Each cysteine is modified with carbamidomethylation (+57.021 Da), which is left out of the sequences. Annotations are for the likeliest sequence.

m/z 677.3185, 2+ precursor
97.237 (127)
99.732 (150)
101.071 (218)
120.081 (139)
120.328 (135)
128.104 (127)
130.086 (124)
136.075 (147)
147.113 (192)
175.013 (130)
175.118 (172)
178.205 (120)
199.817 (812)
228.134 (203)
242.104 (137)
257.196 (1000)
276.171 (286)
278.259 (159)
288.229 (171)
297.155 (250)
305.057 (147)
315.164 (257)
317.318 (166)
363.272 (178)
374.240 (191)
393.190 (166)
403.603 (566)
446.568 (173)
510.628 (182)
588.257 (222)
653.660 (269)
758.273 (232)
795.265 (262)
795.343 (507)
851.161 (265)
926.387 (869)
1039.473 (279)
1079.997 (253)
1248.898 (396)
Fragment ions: 257.20 is y2-H2O, 926.39 is y7, 795.34 is y6, 1039.47 is y8, 315.16 is b3, 297.16 is b3-H2O, 228.13 is b2, 147.11 is y1, 130.09 is y1-NH3
Call: INSIMMDNCKK (prob. 99%)
Modifications: only the fixed ones
Bond coverage: 5 of 10
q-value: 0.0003
Taxon: Schistosoma mansoni
Observed mass: 1352.622 Da
Order not fixed by the main ion series: I1-N2, M6-K10

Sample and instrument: organism=Schistosoma mansoni. The sample: material: esophageal fragment of adult worm; time: adult, 45 days after mouse infection. Digestion enzyme: trypsin. Analysis was carried out on Q Exactive HF.